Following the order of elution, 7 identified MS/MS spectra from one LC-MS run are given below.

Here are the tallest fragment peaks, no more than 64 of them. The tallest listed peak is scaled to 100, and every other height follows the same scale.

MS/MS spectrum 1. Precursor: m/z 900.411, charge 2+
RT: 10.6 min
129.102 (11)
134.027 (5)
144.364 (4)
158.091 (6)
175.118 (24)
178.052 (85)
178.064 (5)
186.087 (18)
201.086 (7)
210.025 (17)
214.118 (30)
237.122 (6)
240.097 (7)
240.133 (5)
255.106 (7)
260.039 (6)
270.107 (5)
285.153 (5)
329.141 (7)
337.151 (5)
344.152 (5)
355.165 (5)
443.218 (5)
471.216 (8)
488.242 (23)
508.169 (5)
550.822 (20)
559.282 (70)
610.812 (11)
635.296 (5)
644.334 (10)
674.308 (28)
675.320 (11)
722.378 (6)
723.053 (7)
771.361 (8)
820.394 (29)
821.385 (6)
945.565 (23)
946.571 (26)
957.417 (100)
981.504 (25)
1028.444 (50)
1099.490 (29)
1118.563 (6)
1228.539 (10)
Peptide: VNASAEQAAPADDAPSER selected as M+1
Estimated confidence: 99%
Modified residues: none | Formula: C72H115N23O31 | Species: Streptomyces coelicolor
Annotation:
129.102 (11) [none]
134.027 (5) [none]
144.364 (4) [none]
158.091 (6) [y1-NH3]
175.118 (24) [y1]
178.052 (85) [none]
178.064 (5) [none]
186.087 (18) [int NA]
201.086 (7) [int AE]
210.025 (17) [none]
214.118 (30) [b2]
237.122 (6) [none]
240.097 (7) [none]
240.133 (5) [int AAP]
255.106 (7) [none]
260.039 (6) [none]
270.107 (5) [none]
285.153 (5) [b3]
329.141 (7) [int AEQ]
337.151 (5) [none]
344.152 (5) [int NASA]
355.165 (5) [b4-NH3]
443.218 (5) [b5]
471.216 (8) [y4-NH3]
488.242 (23) [y4]
508.169 (5) [none]
550.822 (20) [none]
559.282 (70) [y5]
610.812 (11) [none]
635.296 (5) [none]
644.334 (10) [none]
674.308 (28) [y6]
675.320 (11) [none]
722.378 (6) [none]
723.053 (7) [none]
771.361 (8) [b8]
820.394 (29) [none]
821.385 (6) [none]
945.565 (23) [none]
946.571 (26) [none]
957.417 (100) [y9]
981.504 (25) [none]
1028.444 (50) [y10]
1099.490 (29) [y11]
1118.563 (6) [none]
1228.539 (10) [none]

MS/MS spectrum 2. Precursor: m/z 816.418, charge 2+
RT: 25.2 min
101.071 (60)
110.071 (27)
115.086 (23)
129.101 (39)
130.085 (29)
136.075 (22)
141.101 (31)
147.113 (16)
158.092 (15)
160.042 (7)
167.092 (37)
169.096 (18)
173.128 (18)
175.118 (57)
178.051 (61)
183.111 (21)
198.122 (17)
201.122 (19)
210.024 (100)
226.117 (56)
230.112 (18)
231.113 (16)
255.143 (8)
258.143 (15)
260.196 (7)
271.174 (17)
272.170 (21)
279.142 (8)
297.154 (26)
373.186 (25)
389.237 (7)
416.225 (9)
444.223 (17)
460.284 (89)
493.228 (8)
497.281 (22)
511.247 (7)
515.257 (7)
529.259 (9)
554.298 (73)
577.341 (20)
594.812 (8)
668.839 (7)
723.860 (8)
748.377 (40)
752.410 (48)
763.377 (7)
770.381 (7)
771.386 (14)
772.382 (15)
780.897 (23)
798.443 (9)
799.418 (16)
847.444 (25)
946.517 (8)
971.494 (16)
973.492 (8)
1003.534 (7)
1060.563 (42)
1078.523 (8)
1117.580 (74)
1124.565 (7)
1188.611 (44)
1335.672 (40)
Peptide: APQFAGGGVVH[Carbamidomethyl]GPQPR
Estimated confidence: 90%
Modified residues: carbamidomethylation on H11 | Formula: C72H110N24O20 | Species: Streptomyces coelicolor
Annotation:
101.071 (60) [immonium Q]
110.071 (27) [immonium H]
115.086 (23) [none]
129.101 (39) [none]
130.085 (29) [none]
136.075 (22) [none]
141.101 (31) [a2]
147.113 (16) [none]
158.092 (15) [y1-NH3]
160.042 (7) [none]
167.092 (37) [none]
169.096 (18) [b2]
173.128 (18) [none]
175.118 (57) [y1]
178.051 (61) [none]
183.111 (21) [none]
198.122 (17) [int PQ-CO]
201.122 (19) [none]
210.024 (100) [none]
226.117 (56) [int PQ]
230.112 (18) [none]
231.113 (16) [none]
255.143 (8) [y2-NH3]
258.143 (15) [none]
260.196 (7) [none]
271.174 (17) [none]
272.170 (21) [y2]
279.142 (8) [b3-H2O]
297.154 (26) [b3]
373.186 (25) [int PQF]
389.237 (7) [none]
416.225 (9) [a4]
444.223 (17) [b4]
460.284 (89) [none]
493.228 (8) [none]
497.281 (22) [y4]
511.247 (7) [none]
515.257 (7) [b5]
529.259 (9) [none]
554.298 (73) [y5]
577.341 (20) [none]
594.812 (8) [y12++]
668.839 (7) [none]
723.860 (8) [y14-NH3++]
748.377 (40) [y6]
752.410 (48) [none]
763.377 (7) [none]
770.381 (7) [none]
771.386 (14) [none]
772.382 (15) [y15-NH3++]
780.897 (23) [y15++]
798.443 (9) [none]
799.418 (16) [none]
847.444 (25) [y7]
946.517 (8) [y8]
971.494 (16) [none]
973.492 (8) [none]
1003.534 (7) [y9]
1060.563 (42) [y10]
1078.523 (8) [b11]
1117.580 (74) [y11]
1124.565 (7) [none]
1188.611 (44) [y12]
1335.672 (40) [y13]

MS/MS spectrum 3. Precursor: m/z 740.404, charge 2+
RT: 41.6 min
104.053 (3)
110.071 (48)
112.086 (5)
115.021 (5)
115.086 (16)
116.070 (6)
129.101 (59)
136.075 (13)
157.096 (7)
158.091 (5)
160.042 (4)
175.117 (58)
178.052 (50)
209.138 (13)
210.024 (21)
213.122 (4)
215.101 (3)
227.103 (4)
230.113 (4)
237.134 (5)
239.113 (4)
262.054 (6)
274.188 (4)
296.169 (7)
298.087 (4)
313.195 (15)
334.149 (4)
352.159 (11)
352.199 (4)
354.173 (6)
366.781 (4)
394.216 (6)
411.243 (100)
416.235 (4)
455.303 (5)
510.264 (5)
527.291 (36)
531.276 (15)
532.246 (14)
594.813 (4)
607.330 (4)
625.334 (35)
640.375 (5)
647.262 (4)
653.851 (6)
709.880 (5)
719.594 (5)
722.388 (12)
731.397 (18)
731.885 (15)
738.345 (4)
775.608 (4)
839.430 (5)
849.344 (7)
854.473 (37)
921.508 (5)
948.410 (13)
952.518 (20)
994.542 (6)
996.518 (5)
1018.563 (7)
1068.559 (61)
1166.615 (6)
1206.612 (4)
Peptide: GVRVDLVDVDHVR selected as M+1
Estimated confidence: 99%
Modified residues: none | Formula: C63H107N21O20 | Species: Streptomyces coelicolor
Annotation:
104.053 (3) [none]
110.071 (48) [immonium H]
112.086 (5) [immonium R-NH3]
115.021 (5) [none]
115.086 (16) [none]
116.070 (6) [none]
129.101 (59) [a2]
136.075 (13) [none]
157.096 (7) [b2]
158.091 (5) [y1-NH3]
160.042 (4) [none]
175.117 (58) [y1]
178.052 (50) [none]
209.138 (13) [int HV-CO]
210.024 (21) [none]
213.122 (4) [none]
215.101 (3) [int VD]
227.103 (4) [none]
230.113 (4) [none]
237.134 (5) [int HV]
239.113 (4) [none]
262.054 (6) [none]
274.188 (4) [y2]
296.169 (7) [b3-NH3]
298.087 (4) [none]
313.195 (15) [b3]
334.149 (4) [none]
352.159 (11) [int VDH]
352.199 (4) [none]
354.173 (6) [none]
366.781 (4) [none]
394.216 (6) [y3-NH3]
411.243 (100) [y3]
416.235 (4) [none]
455.303 (5) [none]
510.264 (5) [b5-NH3]
527.291 (36) [b5]
531.276 (15) [none]
532.246 (14) [none]
594.813 (4) [none]
607.330 (4) [y5-H2O]
625.334 (35) [y5]
640.375 (5) [b6]
647.262 (4) [none]
653.851 (6) [none]
709.880 (5) [none]
719.594 (5) [none]
722.388 (12) [none]
731.397 (18) [prec-NH3++]
731.885 (15) [none]
738.345 (4) [none]
775.608 (4) [none]
839.430 (5) [y7]
849.344 (7) [none]
854.473 (37) [b8]
921.508 (5) [none]
948.410 (13) [none]
952.518 (20) [y8]
994.542 (6) [none]
996.518 (5) [none]
1018.563 (7) [none]
1068.559 (61) [b10]
1166.615 (6) [y10]
1206.612 (4) [none]

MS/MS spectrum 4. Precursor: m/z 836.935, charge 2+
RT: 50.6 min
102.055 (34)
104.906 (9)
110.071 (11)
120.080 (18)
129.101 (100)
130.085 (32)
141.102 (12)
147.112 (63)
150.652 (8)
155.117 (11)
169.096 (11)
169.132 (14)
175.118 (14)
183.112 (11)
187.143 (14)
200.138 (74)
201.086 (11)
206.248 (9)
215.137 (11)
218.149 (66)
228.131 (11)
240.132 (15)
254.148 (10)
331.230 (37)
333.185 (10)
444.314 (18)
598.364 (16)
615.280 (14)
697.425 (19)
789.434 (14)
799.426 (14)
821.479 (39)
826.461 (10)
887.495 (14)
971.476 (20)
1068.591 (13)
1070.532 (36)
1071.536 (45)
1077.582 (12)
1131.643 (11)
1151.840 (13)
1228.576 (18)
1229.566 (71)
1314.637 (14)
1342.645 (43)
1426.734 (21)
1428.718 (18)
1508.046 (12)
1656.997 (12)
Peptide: ASELRELGN[Deamidated]EELLAK
Estimated confidence: 85%
Modified residues: deamidation on N9 | Formula: C71H121N19O27 | Species: Streptomyces coelicolor
Annotation:
102.055 (34) [immonium E]
104.906 (9) [none]
110.071 (11) [none]
120.080 (18) [none]
129.101 (100) [y1-H2O]
130.085 (32) [y1-NH3]
141.102 (12) [none]
147.112 (63) [y1]
150.652 (8) [none]
155.117 (11) [none]
169.096 (11) [none]
169.132 (14) [none]
175.118 (14) [none]
183.112 (11) [none]
187.143 (14) [none]
200.138 (74) [y2-H2O]
201.086 (11) [none]
206.248 (9) [none]
215.137 (11) [none]
218.149 (66) [y2]
228.131 (11) [none]
240.132 (15) [none]
254.148 (10) [none]
331.230 (37) [y3]
333.185 (10) [none]
444.314 (18) [y4]
598.364 (16) [none]
615.280 (14) [b11++]
697.425 (19) [none]
789.434 (14) [none]
799.426 (14) [b7]
821.479 (39) [none]
826.461 (10) [none]
887.495 (14) [none]
971.476 (20) [b9]
1068.591 (13) [none]
1070.532 (36) [none]
1071.536 (45) [none]
1077.582 (12) [none]
1131.643 (11) [none]
1151.840 (13) [none]
1228.576 (18) [none]
1229.566 (71) [b11]
1314.637 (14) [a12]
1342.645 (43) [b12]
1426.734 (21) [none]
1428.718 (18) [none]
1508.046 (12) [none]
1656.997 (12) [none]

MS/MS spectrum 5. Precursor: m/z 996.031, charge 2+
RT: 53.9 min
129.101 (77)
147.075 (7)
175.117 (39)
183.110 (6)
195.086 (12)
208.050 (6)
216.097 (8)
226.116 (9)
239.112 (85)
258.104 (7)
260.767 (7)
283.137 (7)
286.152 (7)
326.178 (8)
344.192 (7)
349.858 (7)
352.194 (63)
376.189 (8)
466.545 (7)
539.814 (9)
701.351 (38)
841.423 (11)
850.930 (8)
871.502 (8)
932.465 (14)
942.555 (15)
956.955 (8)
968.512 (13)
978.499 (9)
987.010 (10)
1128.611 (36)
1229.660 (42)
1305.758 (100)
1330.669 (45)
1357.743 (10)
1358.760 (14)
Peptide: ASKTNMKTGEALVIELER selected as M+1
Estimated confidence: 90%
Modified residues: none | Formula: C84H148N24O29S | Species: Streptomyces coelicolor
Annotation:
129.101 (77) [none]
147.075 (7) [none]
175.117 (39) [y1]
183.110 (6) [none]
195.086 (12) [none]
208.050 (6) [none]
216.097 (8) [none]
226.116 (9) [none]
239.112 (85) [none]
258.104 (7) [int GEA]
260.767 (7) [none]
283.137 (7) [none]
286.152 (7) [y2-H2O]
326.178 (8) [none]
344.192 (7) [none]
349.858 (7) [none]
352.194 (63) [none]
376.189 (8) [none]
466.545 (7) [none]
539.814 (9) [none]
701.351 (38) [none]
841.423 (11) [none]
850.930 (8) [none]
871.502 (8) [none]
932.465 (14) [none]
942.555 (15) [y8]
956.955 (8) [none]
968.512 (13) [none]
978.499 (9) [none]
987.010 (10) [prec-NH3++]
1128.611 (36) [y10]
1229.660 (42) [y11]
1305.758 (100) [none]
1330.669 (45) [none]
1357.743 (10) [y12]
1358.760 (14) [none]

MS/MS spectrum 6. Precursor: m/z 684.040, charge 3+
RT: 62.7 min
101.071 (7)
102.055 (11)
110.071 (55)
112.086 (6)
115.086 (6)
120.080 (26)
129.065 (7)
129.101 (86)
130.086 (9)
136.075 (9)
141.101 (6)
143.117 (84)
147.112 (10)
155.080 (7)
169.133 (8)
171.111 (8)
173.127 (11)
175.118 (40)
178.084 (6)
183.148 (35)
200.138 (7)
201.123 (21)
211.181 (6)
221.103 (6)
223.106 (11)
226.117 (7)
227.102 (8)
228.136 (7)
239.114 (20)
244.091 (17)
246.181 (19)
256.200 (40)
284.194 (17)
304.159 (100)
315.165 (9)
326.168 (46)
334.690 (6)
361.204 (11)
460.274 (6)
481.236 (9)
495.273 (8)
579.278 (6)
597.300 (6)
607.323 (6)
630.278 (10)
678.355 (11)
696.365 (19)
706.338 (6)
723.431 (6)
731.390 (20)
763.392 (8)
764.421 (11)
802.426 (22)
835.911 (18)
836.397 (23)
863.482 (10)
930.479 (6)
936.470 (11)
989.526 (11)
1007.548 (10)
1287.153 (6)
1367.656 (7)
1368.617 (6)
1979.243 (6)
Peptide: [Carbamidomethyl]-IILTHEVSGLGAAGDVVDVK
Estimated confidence: 90%
Modified residues: carbamidomethylation on the N-terminus | Formula: C90H152N24O30 | Species: Streptomyces coelicolor
Annotation:
101.071 (7) [none]
102.055 (11) [immonium E]
110.071 (55) [immonium H]
112.086 (6) [none]
115.086 (6) [none]
120.080 (26) [none]
129.065 (7) [none]
129.101 (86) [y1-H2O]
130.086 (9) [y1-NH3]
136.075 (9) [none]
141.101 (6) [none]
143.117 (84) [a1]
147.112 (10) [y1]
155.080 (7) [none]
169.133 (8) [none]
171.111 (8) [b1]
173.127 (11) [none]
175.118 (40) [none]
178.084 (6) [none]
183.148 (35) [none]
200.138 (7) [none]
201.123 (21) [none]
211.181 (6) [none]
221.103 (6) [none]
223.106 (11) [none]
226.117 (7) [none]
227.102 (8) [none]
228.136 (7) [none]
239.114 (20) [none]
244.091 (17) [int AGD]
246.181 (19) [y2]
256.200 (40) [a2]
284.194 (17) [b2]
304.159 (100) [none]
315.165 (9) [int SGLG]
326.168 (46) [none]
334.690 (6) [none]
361.204 (11) [y3]
460.274 (6) [y4]
481.236 (9) [int LTHE]
495.273 (8) [b9-H2O++]
579.278 (6) [none]
597.300 (6) [none]
607.323 (6) [none]
630.278 (10) [none]
678.355 (11) [prec-NH3+++]
696.365 (19) [none]
706.338 (6) [none]
723.431 (6) [none]
731.390 (20) [y7]
763.392 (8) [none]
764.421 (11) [b6]
802.426 (22) [y8]
835.911 (18) [none]
836.397 (23) [none]
863.482 (10) [b7]
930.479 (6) [y10]
936.470 (11) [none]
989.526 (11) [b9-H2O]
1007.548 (10) [b9]
1287.153 (6) [none]
1367.656 (7) [none]
1368.617 (6) [none]
1979.243 (6) [none]

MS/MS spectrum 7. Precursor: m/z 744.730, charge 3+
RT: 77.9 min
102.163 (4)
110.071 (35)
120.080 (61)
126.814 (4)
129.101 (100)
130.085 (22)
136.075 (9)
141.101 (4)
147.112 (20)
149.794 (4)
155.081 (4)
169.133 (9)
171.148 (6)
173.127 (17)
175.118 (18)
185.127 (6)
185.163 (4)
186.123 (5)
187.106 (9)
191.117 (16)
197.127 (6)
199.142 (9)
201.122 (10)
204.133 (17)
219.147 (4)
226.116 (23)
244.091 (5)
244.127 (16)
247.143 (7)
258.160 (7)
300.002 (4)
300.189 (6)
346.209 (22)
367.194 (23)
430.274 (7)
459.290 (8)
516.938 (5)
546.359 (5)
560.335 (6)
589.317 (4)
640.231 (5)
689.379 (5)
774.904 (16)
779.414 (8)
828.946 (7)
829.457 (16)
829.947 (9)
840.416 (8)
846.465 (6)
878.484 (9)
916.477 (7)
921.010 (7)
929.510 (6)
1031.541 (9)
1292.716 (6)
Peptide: MDKTVVVAVEDRVTHALYGK selected as M+1
Estimated confidence: 90%
Modified residues: none | Formula: C98H163N27O30S | Species: Streptomyces coelicolor
Annotation:
102.163 (4) [none]
110.071 (35) [immonium H]
120.080 (61) [none]
126.814 (4) [none]
129.101 (100) [y1-H2O]
130.085 (22) [y1-NH3]
136.075 (9) [immonium Y]
141.101 (4) [none]
147.112 (20) [y1]
149.794 (4) [none]
155.081 (4) [none]
169.133 (9) [none]
171.148 (6) [none]
173.127 (17) [none]
175.118 (18) [none]
185.127 (6) [none]
185.163 (4) [none]
186.123 (5) [y2-H2O]
187.106 (9) [y2-NH3]
191.117 (16) [none]
197.127 (6) [none]
199.142 (9) [none]
201.122 (10) [none]
204.133 (17) [y2]
219.147 (4) [none]
226.116 (23) [none]
244.091 (5) [none]
244.127 (16) [none]
247.143 (7) [none]
258.160 (7) [none]
300.002 (4) [none]
300.189 (6) [int TVV]
346.209 (22) [none]
367.194 (23) [y3]
430.274 (7) [none]
459.290 (8) [none]
516.938 (5) [none]
546.359 (5) [none]
560.335 (6) [none]
589.317 (4) [none]
640.231 (5) [none]
689.379 (5) [none]
774.904 (16) [none]
779.414 (8) [y14++]
828.946 (7) [y15++]
829.457 (16) [none]
829.947 (9) [none]
840.416 (8) [none]
846.465 (6) [none]
878.484 (9) [y16++]
916.477 (7) [none]
921.010 (7) [none]
929.510 (6) [none]
1031.541 (9) [none]
1292.716 (6) [none]

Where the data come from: The sample was prepared from Streptomyces coelicolor A3(2). Proteolysis was carried out with trypsin. Setup: Q Exactive, HCD.